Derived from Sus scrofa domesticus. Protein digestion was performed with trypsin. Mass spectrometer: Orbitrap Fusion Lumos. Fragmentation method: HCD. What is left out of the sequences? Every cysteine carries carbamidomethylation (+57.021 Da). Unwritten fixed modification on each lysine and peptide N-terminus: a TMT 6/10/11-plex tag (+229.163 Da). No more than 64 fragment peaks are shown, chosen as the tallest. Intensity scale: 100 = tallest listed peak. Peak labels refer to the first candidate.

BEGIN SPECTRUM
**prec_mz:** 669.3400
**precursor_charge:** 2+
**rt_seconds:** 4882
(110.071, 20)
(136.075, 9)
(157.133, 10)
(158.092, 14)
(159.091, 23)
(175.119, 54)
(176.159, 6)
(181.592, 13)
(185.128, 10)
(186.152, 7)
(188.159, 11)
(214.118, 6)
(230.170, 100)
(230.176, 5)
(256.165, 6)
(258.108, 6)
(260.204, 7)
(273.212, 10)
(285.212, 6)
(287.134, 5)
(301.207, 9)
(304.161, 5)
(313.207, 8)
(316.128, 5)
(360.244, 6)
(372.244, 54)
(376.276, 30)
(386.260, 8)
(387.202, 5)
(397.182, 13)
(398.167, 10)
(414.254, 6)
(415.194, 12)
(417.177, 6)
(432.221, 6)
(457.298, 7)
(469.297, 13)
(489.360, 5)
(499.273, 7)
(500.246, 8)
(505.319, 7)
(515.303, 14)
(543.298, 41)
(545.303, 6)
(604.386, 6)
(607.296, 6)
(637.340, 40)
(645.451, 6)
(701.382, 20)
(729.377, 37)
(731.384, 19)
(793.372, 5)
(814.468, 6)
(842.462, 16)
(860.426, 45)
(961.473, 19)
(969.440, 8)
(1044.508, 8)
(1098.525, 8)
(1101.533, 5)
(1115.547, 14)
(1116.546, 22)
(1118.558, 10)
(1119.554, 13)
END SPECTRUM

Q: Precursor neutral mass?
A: 1336.665 Da, from (m/z − 1.00728) × 2.

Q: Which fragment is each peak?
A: {"y1 +R": 175.119, "y2 +E": 304.161, "y3 +Q": 432.221, "y4 +I": 545.303, "y5 +W": 731.384, "y6 +E": 860.426, "y7 +T": 961.473, "b3 +M[Oxidation]TE": 607.296, "b4 +W": 793.372, "y1-NH3": 158.092, "y2-NH3": 287.134, "y3-NH3": 415.194, "b2-CH4SO": 414.254, "b3-CH4SO": 543.298, "b4-CH4SO": 729.377, "b5-CH4SO": 842.462, "prec-CH4SO++": 637.340, "int(TEW)": 417.177, "immonium W": 159.091, "whole tag": 230.170}

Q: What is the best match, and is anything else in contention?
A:
1) M[Oxidation]TEWIQER [secure]